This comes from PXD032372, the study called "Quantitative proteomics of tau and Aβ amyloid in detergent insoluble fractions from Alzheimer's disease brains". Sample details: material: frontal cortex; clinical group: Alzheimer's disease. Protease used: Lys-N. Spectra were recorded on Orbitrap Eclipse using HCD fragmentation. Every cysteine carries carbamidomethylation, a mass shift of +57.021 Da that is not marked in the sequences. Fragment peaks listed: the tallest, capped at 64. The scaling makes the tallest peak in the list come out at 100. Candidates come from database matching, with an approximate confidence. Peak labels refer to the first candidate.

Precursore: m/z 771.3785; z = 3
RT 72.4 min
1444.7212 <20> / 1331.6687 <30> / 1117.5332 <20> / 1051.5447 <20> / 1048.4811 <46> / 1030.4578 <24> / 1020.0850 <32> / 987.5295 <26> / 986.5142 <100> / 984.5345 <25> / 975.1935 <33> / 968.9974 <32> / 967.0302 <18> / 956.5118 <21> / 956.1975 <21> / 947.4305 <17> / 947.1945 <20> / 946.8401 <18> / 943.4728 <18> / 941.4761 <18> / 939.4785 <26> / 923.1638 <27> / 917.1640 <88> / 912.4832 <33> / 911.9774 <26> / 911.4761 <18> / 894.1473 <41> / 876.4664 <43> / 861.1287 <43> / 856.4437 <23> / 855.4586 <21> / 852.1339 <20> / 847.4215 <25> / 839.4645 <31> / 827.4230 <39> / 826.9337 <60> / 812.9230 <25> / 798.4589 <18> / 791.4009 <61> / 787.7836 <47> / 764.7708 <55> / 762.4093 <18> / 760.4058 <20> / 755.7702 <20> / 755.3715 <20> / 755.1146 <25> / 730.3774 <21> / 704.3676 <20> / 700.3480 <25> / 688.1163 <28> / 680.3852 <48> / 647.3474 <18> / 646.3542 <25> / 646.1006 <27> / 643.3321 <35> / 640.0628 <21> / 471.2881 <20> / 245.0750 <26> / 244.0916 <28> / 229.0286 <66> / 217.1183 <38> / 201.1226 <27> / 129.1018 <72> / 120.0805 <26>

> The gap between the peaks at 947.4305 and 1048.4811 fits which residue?
The gap amounts to 101.0506; the matching residue is threonine (T) at residue mass 101.0477.

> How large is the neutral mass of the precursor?
First m/z − 1.00728, then × 3: 2311.114 Da.

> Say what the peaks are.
{"b2-H2O++": 120.0805, "y2-H2O": 244.0916, "y2-NH3": 245.0750, "b4": 471.2881, "b6": 643.3321, "b7": 730.3774, "b15++": 791.4009, "b16++": 826.9337, "b17++": 876.4664, "b18++": 911.9774, "b18++ isotope": 912.4832, "b9": 947.4305, "b19++": 968.9974, "b10-H2O": 1030.4578, "b10": 1048.4811, "b13": 1331.6687, "b14": 1444.7212}

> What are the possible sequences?
KQTIGN[+0.9840]SCGTIGLIHAVANNQD (confidence 85%); KQ[+0.9840]TIGNSCGTIGLIHAVANNQD (confidence 10%)
Localization is not certain.

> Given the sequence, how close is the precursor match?
Theory gives m/z 771.3815; the error is then -3.9 ppm.